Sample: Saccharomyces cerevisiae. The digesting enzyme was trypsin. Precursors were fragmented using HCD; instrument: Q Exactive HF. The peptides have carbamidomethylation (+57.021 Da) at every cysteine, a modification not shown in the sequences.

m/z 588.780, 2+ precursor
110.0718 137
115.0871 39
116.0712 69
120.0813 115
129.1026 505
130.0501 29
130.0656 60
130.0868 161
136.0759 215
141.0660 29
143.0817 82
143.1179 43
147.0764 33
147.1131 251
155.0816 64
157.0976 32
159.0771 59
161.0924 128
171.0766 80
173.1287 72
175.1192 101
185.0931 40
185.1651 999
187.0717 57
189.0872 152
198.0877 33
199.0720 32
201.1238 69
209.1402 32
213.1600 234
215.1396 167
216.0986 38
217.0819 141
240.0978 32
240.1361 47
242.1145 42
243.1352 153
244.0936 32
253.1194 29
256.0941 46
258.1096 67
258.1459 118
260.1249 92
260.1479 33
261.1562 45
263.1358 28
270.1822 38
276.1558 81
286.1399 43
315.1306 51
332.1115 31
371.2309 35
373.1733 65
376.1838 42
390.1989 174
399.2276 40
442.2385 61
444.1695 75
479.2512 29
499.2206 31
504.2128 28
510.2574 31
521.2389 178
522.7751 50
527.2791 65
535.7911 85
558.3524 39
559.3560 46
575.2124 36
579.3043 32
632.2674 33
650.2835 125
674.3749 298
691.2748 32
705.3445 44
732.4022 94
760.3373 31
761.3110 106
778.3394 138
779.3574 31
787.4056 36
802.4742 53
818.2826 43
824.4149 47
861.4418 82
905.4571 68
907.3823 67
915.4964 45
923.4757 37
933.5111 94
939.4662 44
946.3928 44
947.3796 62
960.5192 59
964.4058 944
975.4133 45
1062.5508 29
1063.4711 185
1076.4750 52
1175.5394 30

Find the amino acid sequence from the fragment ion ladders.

Precursor at m/z 588.780 and 2+, hence neutral mass 1175.545 Da.

For the y series, read from the C-terminus and start from water plus a proton (19.018):
y1 147.1131: +128.0953 = K
y2 276.1558: +129.0427 = E
y3 390.1989: +114.0431 = N
y4 521.2389: +131.0400 = M
y5 650.2835: +129.0446 = E
y6 778.3394: +128.0559 = Q
y7 907.3823: +129.0429 = E
y8 964.4058: +57.0235 = G
y9 1063.4711: +99.0653 = V
Last y ion to MH+: 113.08 = L/I

The b series goes from the N-terminus, and its starting value is a proton (1.007):
b2 213.1600: +212.1527 = perhaps L/I + V (order unknown)
b3 270.1822: +57.0222 = G
b4 399.2276: +129.0454 = E
b5 527.2791: +128.0515 = Q

The match is IVGEQEMNEK (calculated mass 1175.549 Da). The ladders do not distinguish L from I.

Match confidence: high, 99%
Peaks accounted for:
  147.11 y1
  276.16 y2
  390.20 y3
  521.24 y4
  650.28 y5
  778.34 y6
  907.38 y7
  964.41 y8
  1063.47 y9
  213.16 b2
  270.18 b3
  399.23 b4
  527.28 b5
  129.10 y1-H2O
  130.09 y1-NH3
  258.15 y2-H2O
  373.17 y3-NH3
  504.21 y4-NH3
  632.27 y5-H2O
  760.34 y6-H2O
  761.31 y6-NH3
  946.39 y8-H2O
  947.38 y8-NH3
  510.26 b5-NH3
  185.17 a2
  371.23 a4
  157.10 internal-VG
  159.08 internal-GE-CO
  187.07 internal-GE
  216.10 internal-NE-CO
  240.10 internal-EQ-H2O
  244.09 internal-NE
  258.11 internal-EQ
  286.14 internal-VGE
  315.13 internal-GEQ
  444.17 internal-GEQE